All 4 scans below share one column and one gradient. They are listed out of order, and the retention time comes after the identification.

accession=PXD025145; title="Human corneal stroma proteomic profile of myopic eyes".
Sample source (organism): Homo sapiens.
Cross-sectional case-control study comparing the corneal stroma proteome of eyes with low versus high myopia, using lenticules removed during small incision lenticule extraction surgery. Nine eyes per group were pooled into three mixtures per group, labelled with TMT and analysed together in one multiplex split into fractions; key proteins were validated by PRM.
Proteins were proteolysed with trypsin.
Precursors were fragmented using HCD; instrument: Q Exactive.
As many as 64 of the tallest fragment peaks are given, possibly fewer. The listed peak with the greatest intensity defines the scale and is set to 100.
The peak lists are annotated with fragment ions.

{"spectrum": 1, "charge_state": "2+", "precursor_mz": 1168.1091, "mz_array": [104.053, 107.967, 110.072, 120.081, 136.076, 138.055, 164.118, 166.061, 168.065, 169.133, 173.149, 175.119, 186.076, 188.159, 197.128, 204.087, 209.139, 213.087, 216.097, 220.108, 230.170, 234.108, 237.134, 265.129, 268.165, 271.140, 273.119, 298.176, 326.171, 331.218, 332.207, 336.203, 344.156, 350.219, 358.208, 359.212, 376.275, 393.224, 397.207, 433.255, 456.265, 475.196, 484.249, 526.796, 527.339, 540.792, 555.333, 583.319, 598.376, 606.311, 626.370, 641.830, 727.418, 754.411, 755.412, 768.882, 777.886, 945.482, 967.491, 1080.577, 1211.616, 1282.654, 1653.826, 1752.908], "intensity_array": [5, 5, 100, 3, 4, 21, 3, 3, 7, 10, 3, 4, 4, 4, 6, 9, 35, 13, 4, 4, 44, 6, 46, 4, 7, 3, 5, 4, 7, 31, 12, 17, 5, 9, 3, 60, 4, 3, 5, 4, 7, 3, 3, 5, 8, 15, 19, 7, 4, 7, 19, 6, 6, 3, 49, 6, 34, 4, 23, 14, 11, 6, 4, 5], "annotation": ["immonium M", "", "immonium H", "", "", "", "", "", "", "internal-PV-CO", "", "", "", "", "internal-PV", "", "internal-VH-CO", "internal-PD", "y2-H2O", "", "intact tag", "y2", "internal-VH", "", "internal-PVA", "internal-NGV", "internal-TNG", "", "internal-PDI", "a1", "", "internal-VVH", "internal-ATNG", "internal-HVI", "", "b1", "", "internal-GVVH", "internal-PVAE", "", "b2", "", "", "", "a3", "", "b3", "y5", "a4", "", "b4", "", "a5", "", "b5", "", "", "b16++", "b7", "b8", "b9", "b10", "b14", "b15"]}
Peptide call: (tmt)-EPVAEPDIMATNGVVHVITN, 0.99
Eluted at 73.5 min

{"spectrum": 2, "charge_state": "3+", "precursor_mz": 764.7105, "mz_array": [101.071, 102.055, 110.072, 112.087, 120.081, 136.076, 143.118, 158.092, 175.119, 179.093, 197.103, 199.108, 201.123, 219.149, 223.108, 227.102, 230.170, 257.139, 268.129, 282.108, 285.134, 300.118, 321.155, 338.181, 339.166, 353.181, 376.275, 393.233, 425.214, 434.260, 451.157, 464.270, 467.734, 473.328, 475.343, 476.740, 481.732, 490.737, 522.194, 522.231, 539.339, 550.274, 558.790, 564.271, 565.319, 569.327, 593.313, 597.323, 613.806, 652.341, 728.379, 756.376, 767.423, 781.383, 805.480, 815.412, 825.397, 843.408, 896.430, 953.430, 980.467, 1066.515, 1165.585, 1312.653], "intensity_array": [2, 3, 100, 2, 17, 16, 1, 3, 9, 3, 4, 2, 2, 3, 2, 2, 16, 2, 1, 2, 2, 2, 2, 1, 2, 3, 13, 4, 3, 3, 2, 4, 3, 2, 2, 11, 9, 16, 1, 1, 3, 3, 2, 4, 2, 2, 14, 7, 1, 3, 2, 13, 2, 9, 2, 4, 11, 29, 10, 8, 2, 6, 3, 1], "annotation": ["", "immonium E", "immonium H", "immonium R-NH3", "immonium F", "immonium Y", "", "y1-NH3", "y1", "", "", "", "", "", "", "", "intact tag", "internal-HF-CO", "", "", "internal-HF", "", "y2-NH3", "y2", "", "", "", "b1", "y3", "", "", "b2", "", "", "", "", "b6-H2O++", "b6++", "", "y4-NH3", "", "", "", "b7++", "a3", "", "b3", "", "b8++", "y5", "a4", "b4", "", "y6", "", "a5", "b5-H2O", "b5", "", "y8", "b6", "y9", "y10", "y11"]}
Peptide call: (tmt)-YAEYSHFVLGN(deam)ELNSYR, 0.98
Eluted at 68.6 min

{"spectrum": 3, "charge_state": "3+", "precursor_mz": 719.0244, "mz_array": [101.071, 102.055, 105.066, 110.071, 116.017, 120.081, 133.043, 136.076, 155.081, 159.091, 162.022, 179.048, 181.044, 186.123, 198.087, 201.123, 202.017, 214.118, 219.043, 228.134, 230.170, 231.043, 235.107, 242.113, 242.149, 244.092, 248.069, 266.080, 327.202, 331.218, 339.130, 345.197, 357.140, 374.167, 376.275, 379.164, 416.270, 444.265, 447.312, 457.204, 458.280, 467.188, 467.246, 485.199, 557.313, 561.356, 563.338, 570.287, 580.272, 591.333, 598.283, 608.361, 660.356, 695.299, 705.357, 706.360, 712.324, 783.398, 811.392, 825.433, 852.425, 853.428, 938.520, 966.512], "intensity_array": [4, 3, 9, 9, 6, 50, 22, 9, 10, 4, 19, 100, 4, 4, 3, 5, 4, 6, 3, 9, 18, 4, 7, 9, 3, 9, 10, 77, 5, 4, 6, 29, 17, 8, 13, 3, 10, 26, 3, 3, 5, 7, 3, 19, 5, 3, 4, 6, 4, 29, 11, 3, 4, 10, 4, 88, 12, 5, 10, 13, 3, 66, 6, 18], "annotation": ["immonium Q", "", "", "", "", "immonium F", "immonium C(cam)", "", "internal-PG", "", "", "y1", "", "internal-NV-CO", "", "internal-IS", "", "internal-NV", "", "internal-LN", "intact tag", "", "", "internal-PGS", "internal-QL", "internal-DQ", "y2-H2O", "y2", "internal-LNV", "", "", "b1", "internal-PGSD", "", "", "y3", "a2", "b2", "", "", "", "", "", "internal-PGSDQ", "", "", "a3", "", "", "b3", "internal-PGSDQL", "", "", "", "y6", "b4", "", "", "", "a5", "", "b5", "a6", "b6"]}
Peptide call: (tmt)-DVFDFIPGSDQLNVISC(cam), 0.99
Eluted at 86.4 min

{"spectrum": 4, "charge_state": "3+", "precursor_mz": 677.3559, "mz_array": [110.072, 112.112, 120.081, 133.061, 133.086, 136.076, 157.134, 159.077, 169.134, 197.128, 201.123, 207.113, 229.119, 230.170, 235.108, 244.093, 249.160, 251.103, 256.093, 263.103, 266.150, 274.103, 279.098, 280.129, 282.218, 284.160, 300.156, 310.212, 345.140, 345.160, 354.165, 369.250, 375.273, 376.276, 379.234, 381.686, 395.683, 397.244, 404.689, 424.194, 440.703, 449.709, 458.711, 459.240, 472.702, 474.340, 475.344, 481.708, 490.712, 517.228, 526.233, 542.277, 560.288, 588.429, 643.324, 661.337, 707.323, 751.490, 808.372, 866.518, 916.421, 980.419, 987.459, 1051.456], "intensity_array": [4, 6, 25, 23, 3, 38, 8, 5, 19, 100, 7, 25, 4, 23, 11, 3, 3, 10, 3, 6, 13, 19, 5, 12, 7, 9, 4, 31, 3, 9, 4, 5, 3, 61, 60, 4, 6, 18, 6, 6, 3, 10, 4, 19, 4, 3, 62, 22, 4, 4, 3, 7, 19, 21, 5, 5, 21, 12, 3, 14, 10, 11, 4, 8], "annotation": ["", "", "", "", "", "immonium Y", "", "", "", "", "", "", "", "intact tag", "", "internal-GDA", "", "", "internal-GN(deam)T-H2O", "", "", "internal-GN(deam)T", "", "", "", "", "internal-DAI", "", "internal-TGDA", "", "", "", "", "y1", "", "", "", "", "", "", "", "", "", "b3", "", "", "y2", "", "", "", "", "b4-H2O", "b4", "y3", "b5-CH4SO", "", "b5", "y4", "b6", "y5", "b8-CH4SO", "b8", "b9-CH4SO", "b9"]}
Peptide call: (tmt)-GGN(deam)TM(ox)TGDAIDYLVK(tmt), 0.95
Eluted at 64.6 min